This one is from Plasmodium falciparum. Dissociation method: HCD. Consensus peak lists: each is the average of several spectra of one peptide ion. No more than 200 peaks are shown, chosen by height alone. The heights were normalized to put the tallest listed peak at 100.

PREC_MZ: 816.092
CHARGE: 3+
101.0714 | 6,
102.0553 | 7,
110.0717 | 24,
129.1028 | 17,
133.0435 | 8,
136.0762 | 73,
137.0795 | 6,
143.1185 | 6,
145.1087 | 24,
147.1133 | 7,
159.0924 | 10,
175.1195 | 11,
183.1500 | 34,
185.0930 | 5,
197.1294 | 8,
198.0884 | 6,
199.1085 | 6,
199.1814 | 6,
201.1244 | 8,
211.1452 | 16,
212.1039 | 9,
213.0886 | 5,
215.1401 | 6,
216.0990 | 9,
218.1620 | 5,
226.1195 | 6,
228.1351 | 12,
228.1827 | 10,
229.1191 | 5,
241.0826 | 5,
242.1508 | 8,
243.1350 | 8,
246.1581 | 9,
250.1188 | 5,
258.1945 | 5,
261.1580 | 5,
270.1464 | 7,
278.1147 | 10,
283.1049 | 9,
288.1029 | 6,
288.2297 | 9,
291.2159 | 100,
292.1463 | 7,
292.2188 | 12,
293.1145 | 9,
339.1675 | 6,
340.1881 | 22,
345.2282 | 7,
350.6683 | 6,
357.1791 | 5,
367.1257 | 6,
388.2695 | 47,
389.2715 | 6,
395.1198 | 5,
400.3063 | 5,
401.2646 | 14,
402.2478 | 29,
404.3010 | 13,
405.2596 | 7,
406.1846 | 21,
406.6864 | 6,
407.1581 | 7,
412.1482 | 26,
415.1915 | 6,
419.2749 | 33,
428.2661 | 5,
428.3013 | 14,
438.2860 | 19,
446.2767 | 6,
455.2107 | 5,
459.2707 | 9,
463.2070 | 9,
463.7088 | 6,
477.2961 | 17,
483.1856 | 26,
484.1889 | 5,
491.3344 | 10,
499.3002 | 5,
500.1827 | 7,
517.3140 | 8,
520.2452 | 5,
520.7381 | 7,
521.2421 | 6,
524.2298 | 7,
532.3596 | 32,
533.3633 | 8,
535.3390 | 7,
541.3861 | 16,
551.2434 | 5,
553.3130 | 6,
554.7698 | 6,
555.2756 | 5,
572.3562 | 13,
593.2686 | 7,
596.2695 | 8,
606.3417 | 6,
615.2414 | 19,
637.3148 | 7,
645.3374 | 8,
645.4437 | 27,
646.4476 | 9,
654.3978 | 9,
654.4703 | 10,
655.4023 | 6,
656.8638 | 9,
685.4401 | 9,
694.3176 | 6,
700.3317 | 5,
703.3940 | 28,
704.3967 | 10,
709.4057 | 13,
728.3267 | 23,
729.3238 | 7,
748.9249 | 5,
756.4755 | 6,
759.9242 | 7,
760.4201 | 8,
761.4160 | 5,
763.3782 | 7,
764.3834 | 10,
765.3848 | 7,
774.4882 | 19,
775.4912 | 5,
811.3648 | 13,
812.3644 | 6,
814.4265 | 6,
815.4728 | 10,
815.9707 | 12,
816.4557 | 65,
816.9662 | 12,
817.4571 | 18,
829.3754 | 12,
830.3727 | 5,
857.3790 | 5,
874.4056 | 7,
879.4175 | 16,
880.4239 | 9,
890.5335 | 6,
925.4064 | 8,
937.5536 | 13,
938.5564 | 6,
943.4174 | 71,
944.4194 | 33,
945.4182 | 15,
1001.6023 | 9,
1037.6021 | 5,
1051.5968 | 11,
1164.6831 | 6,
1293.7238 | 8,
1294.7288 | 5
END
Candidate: [+144.1021]-M[+15.9949]YC[+57.0215]ITNPIELNYELIQK[+144.1021] - 0.99
Formula: C104[13C]6H176N24[15N]2O32S2 | Theoretical neutral mass: 2445.2527 Da | Share of listed intensity explained: 43% | Cleavages seen: 15 of 16 | Residues the ladder does not order: P7-I8
Annotated peaks: 291.2159 y1, 136.0762 immonium Y, 943.4174 b6, 944.4194 b6 M+1, 419.2749 y2, 532.3596 y3, 402.2478 y2-NH3, 645.4437 y4, 145.1087 whole tag, 728.3267 b4, 340.1881 int(PIE), 615.2414 b3, 774.4882 y5, 879.4175 b6-CH4SO, 945.4182 b6 M+2, 401.2646 y2-H2O, 937.5536 y6, 811.3648 b5-H2O, 292.2188 y1 M+1, 829.3754 b5, 1051.5968 y7, 646.4476 y4 M+1, 880.4239 b6-CH4SO M+1, 133.0435 immonium C(cam), 533.3633 y3 M+1, 925.4064 b6-H2O, 1293.7238 y9, 729.3238 b4 M+1, 292.1463 b1, 407.1581 int(NYE), 102.0553 immonium E, 765.3848 b5-CH4SO, 101.0714 immonium Q, 938.5564 y6 M+1, 812.3644 b5-H2O M+1, 339.1675 int(ELN-H2O), 137.0795 immonium Y M+1, 756.4755 y5-H2O, 1164.6831 y8, 1294.7288 y9 M+1, 775.4912 y5 M+1, 455.2107 b2, 551.2434 b3-CH4SO, 357.1791 int(ELN), 830.3727 b5 M+1, 520.2452 int(ELNY), 700.3317 a4